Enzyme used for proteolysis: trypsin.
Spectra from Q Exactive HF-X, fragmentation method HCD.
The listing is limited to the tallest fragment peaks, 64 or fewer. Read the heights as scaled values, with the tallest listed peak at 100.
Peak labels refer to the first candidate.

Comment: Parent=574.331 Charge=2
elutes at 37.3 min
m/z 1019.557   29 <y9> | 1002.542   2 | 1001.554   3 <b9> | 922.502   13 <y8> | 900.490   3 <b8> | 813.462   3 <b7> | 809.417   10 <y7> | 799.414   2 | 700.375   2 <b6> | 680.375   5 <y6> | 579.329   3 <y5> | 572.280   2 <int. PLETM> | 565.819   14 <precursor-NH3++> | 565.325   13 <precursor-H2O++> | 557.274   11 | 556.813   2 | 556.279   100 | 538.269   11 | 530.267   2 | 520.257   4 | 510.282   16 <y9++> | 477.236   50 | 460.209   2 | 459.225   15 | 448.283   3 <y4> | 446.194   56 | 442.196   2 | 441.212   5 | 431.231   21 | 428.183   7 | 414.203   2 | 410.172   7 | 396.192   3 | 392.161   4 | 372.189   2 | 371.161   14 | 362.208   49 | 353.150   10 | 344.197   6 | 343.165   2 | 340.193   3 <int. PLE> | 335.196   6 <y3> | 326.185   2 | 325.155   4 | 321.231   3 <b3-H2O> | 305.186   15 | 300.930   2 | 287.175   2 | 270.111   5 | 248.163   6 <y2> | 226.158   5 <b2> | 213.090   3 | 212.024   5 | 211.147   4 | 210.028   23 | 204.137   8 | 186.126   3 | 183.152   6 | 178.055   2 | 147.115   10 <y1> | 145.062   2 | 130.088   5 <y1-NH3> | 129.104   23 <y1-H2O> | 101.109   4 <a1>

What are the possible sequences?
KPLETMLSTK (very strong, 99%)